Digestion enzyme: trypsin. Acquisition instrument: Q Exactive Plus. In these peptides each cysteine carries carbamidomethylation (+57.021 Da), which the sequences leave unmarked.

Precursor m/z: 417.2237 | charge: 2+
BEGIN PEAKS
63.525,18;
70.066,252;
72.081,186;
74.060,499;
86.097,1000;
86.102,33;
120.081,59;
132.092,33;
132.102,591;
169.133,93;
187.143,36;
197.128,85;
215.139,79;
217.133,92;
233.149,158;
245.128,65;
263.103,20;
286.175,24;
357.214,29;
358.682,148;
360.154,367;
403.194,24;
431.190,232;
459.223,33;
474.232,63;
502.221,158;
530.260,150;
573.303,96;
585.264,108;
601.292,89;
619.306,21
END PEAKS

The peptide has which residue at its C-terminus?
L/I = leucine or isoleucine.

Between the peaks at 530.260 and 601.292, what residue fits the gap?
Peak-to-peak difference 71.032; matches alanine (A), residue mass 71.037.

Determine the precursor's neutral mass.
Using (m/z − 1.00728) × 2, the mass is 832.433 Da.

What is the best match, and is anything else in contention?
{"VPFDAATL": "firm"}

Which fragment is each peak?
m/z 70.066: imm P
m/z 72.081: imm V
m/z 74.060: imm T
m/z 86.097: imm L/I
m/z 120.081: imm F
m/z 132.102: y1
m/z 169.133: a2
m/z 197.128: b2
m/z 215.139: y2-18
m/z 217.133: internal-PF-28
m/z 233.149: y2
m/z 245.128: internal-PF
m/z 263.103: internal-FD
m/z 286.175: y3-18
m/z 357.214: y4-18
m/z 360.154: internal-PFD
m/z 431.190: internal-PFDA
m/z 459.223: b4
m/z 530.260: b5
m/z 573.303: a6
m/z 601.292: b6
m/z 619.306: y6-18

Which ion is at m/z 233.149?
m/z 233.149 represents y2, namely the last 2 residues (TL), charge 1+.

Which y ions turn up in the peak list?
y1 and y2.